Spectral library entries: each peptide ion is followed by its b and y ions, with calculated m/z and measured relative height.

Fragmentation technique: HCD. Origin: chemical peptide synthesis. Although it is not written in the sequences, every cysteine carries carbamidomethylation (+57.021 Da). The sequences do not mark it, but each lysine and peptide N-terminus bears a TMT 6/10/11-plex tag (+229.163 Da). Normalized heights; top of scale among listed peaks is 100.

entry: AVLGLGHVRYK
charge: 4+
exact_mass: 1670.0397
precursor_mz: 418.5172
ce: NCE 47
x: [301.207, 311.194, 348.224, 376.276, 397.758, 400.276, 466.287, 494.798, 513.360, 539.339, 551.340, 570.381, 579.851, 636.393]
rel: [100, 1, 2, 10, 6, 64, 2, 7, 11, 9, 1, 11, 2, 1]
annotation: ["b1", "y5+++", "y3++", "y1", "y4++", "b2", "y5++", "y6++", "b3", "y2", "y7++", "b4", "y8++", "y9++"]

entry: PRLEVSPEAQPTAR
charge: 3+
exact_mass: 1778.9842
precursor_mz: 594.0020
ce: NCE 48
x: [175.119, 222.632, 242.166, 246.156, 298.708, 347.204, 363.229, 412.763, 444.257, 456.279, 483.324, 504.806, 569.327, 572.315, 596.408, 604.845, 643.352, 725.451, 772.395, 824.519, 869.448, 911.551, 956.480, 1055.548, 1137.646]
rel: [100, 4, 31, 17, 6, 15, 60, 8, 58, 20, 7, 6, 28, 9, 4, 5, 33, 22, 16, 5, 8, 7, 5, 3, 5]
annotation: ["y1", "y4++", "b2++", "y2", "b3++", "y3", "b4++", "b5++", "y4", "b6++", "b2", "b7++", "b8++", "y5", "b3", "b9++", "y6", "b4", "y7", "b5", "y8", "b6", "y9", "y10", "b8"]

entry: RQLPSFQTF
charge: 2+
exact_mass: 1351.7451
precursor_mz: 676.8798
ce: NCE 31
x: [166.086, 267.134, 362.737, 386.271, 395.193, 406.253, 479.787, 514.330, 543.817, 594.340, 627.414, 724.467, 726.346, 811.499, 839.430, 958.567, 1086.626, 1187.673]
rel: [14, 20, 3, 5, 3, 10, 16, 5, 100, 48, 20, 1, 11, 7, 1, 16, 16, 2]
annotation: ["y1", "y2", "b4++", "b1", "y3", "b5++", "b6++", "b2", "b7++", "b8++", "b3", "b4", "y6", "b5", "y7", "b6", "b7", "b8"]

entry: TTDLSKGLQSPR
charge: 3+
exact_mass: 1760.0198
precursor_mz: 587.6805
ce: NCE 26
x: [175.119, 272.172, 331.218, 487.262, 547.292, 552.837, 581.348, 607.875, 637.890, 657.368, 665.388, 701.919, 715.912, 745.435, 793.961]
rel: [2, 4, 3, 2, 47, 8, 8, 100, 6, 3, 4, 15, 6, 24, 3]
annotation: ["y1", "y2", "b1", "y4", "b3", "b6++", "b7++", "y9++", "b8++", "y6", "y10++", "b9++", "y11++", "b10++", "b11++"]

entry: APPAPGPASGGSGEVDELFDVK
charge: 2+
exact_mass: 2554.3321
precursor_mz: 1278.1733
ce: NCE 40
x: [301.207, 376.276, 398.260, 475.344, 495.313, 566.350, 590.371, 720.424, 737.440, 850.524, 888.514, 918.465, 946.976, 975.546, 979.566, 995.502, 1031.021, 1079.547, 1089.589, 1094.593, 1128.073, 1193.661, 1322.704, 1379.726, 1466.758, 1523.779, 1580.801, 1667.833, 1738.870, 1835.922, 1892.944, 1989.997]
rel: [72, 55, 26, 100, 3, 31, 25, 5, 24, 16, 2, 4, 2, 2, 22, 16, 2, 1, 1, 15, 14, 10, 3, 7, 4, 5, 8, 7, 2, 4, 2, 6]
annotation: ["b1", "y1", "b2", "y2", "b3", "b4", "y3", "b6", "y4", "y5", "b8", "y16++", "y17++", "b9", "y6", "y18++", "y19++", "y20++", "b11", "y7", "y21++", "y8", "y9", "y10", "y11", "y12", "y13", "y14", "y15", "y16", "y17", "y18"]

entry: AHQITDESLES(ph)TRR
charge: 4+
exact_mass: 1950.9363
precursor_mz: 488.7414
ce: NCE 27
x: [175.119, 216.638, 219.637, 283.666, 301.207, 310.146, 340.208, 390.732, 438.266, 448.245, 512.767, 556.283, 566.325, 586.751, 693.817]
rel: [7, 14, 8, 100, 5, 2, 28, 8, 62, 12, 14, 8, 19, 5, 3]
annotation: ["y1", "y3++", "b2++", "b3++", "b1", "y7+++", "b4++", "b5++", "b2", "b6++", "b7++", "b8++", "b3", "y9++", "y11++"]

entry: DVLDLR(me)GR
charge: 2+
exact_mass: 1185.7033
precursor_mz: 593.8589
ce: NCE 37
x: [175.119, 232.140, 258.174, 315.688, 345.197, 421.764, 444.266, 478.292, 506.803, 515.341, 557.350, 630.368, 672.377, 743.452, 785.461, 842.521]
rel: [15, 9, 6, 1, 35, 29, 17, 7, 16, 38, 20, 3, 100, 3, 7, 4]
annotation: ["y1", "y2", "y4++", "y5++", "b1", "y7++", "b2", "b6++", "b7++", "y4", "b3", "y5", "b4", "y6", "b5", "y7"]

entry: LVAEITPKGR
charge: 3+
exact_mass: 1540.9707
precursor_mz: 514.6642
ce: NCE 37
x: [175.119, 343.254, 343.729, 442.323, 450.795, 513.360, 550.835, 600.369, 642.402, 655.926, 684.437, 686.451, 755.486, 787.499, 856.534, 900.583, 1029.625, 1100.662, 1199.731]
rel: [100, 8, 6, 9, 16, 14, 7, 17, 42, 2, 7, 10, 11, 6, 8, 4, 5, 8, 3]
annotation: ["y1", "b1", "y4++", "b2", "y6++", "b3", "y8++", "y9++", "b4", "b8++", "b9++", "y4", "b5", "y5", "b6", "y6", "y7", "y8", "y9"]

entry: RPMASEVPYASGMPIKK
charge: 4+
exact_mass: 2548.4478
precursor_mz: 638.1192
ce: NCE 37
x: [367.270, 376.276, 386.271, 386.720, 451.242, 472.339, 500.776, 517.311, 537.859, 549.302, 566.370, 593.348, 609.886, 614.365, 630.834, 645.404, 666.353, 685.402, 709.869, 726.936, 733.534, 738.379, 772.434, 775.462, 803.900, 824.997, 901.476, 943.670, 1000.545, 1087.597, 1260.661]
rel: [11, 48, 9, 4, 100, 73, 49, 11, 10, 26, 23, 3, 56, 6, 24, 76, 11, 4, 6, 52, 6, 16, 9, 73, 6, 6, 56, 23, 28, 4, 3]
annotation: ["y2++", "y1", "b1", "b5++", "b6++", "y4++", "b7++", "y10+++", "y5++", "b8++", "y6++", "y12+++", "y7++", "b3", "b9++", "y8++", "b10++", "b4", "b11++", "y9++", "y2", "b12++", "b5", "y10++", "b13++", "y11++", "b6", "y4", "b7", "b16++", "b9"]

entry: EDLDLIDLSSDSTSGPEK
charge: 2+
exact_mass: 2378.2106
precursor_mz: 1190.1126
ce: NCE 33
x: [359.213, 376.276, 474.240, 505.318, 587.324, 602.371, 659.393, 702.351, 746.425, 815.435, 847.472, 928.519, 934.504, 1043.546, 1049.531, 1136.563, 1156.630, 1223.595, 1243.662, 1330.694, 1336.679, 1445.721, 1451.706, 1532.753, 1564.790, 1633.801, 1677.874, 1720.833, 1792.901, 1905.985]
rel: [19, 42, 62, 2, 16, 27, 36, 100, 24, 46, 9, 38, 53, 69, 8, 16, 20, 25, 8, 2, 28, 15, 19, 2, 6, 2, 8, 1, 1, 2]
annotation: ["b1", "y1", "b2", "y2", "b3", "y3", "y4", "b4", "y5", "b5", "y6", "b6", "y7", "b7", "y8", "y9", "b8", "y10", "b9", "b10", "y11", "b11", "y12", "b12", "y13", "b13", "y14", "b14", "y15", "y16"]

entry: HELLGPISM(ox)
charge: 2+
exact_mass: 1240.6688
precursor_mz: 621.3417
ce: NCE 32
x: [166.053, 253.085, 361.724, 367.229, 390.234, 438.761, 463.222, 495.303, 496.272, 520.244, 538.819, 609.356, 633.328, 722.440, 779.461, 876.514, 989.598, 1076.630]
rel: [31, 79, 2, 10, 24, 26, 13, 3, 33, 10, 6, 55, 2, 66, 100, 10, 47, 8]
annotation: ["y1", "y2", "b4++", "b1", "b5++", "b6++", "y4", "b7++", "b2", "y5", "b8++", "b3", "y6", "b4", "b5", "b6", "b7", "b8"]